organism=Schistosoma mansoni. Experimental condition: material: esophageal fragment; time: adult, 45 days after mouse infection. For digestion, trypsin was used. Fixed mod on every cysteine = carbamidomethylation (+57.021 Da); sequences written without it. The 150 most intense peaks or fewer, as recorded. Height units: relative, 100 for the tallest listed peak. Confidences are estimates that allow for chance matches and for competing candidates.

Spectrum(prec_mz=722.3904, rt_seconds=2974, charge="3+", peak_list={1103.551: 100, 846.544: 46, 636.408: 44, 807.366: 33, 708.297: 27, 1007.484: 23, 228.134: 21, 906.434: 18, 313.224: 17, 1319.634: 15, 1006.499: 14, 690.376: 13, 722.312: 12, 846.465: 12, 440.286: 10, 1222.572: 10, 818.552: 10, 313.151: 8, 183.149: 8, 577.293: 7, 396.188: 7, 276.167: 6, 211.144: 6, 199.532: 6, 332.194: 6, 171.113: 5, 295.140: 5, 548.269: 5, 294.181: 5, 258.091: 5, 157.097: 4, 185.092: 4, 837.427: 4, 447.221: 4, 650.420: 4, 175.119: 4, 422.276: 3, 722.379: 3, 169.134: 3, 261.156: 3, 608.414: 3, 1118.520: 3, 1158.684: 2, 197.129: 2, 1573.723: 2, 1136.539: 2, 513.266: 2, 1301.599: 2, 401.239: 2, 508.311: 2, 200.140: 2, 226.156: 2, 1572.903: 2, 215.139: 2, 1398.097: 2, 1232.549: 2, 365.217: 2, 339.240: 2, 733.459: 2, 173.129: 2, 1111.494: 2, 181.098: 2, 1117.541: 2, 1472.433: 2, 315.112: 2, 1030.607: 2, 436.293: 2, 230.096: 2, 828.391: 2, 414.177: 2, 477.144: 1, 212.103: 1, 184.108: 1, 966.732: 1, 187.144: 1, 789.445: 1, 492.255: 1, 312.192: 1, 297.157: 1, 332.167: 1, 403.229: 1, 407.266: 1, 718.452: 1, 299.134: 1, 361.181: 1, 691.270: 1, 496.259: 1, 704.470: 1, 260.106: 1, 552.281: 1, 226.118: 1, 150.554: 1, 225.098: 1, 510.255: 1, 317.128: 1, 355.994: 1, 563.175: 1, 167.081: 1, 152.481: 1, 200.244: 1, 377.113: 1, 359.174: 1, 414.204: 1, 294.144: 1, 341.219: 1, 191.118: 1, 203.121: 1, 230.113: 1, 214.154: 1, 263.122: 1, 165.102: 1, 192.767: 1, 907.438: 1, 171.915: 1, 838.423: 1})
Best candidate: KPTLPVPIPSQTVVCTDANK, high
Modifications: only the fixed ones
Elemental formula: C95H161N25O30S
Intensity explained: 52%
Cleavages seen: 14 of 19
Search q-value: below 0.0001
Marked peaks: [(157.097, "int. PS-28"), (167.081, "int. PS-18"), (169.134, "int. PV-28"), (183.149, "int. LP-28"), (185.092, "int. PS"), (187.144, "int. TL-28"), (197.129, "int. PV"), (211.144, "int. LP"), (212.103, "int. QT-18"), (215.139, "int. TL"), (226.156, "b2"), (230.113, "int. QT"), (260.106, "int. VC"), (261.156, "y2"), (294.181, "int. PVP"), (295.140, "int. PSQ-18"), (312.192, "int. PTL"), (313.151, "int. PSQ"), (332.194, "y3"), (359.174, "int. VVC"), (377.113, "int. CTD"), (407.266, "int. LPVP"), (422.276, "b4-18"), (440.286, "b4"), (447.221, "y4"), (508.311, "int. PTLPV"), (513.266, "int. PSQTV"), (548.269, "y5"), (608.414, "a6"), (636.408, "b6"), (691.270, "y6-17"), (708.297, "y6"), (733.459, "b7"), (807.366, "y7"), (818.552, "a8"), (846.544, "b8"), (906.434, "y8"), (907.438, "y8 isotope"), (1007.484, "y9"), (1117.541, "y10-18"), (1118.520, "y10-17"), (1158.684, "b11"), (1222.572, "y11"), (1319.634, "y12")]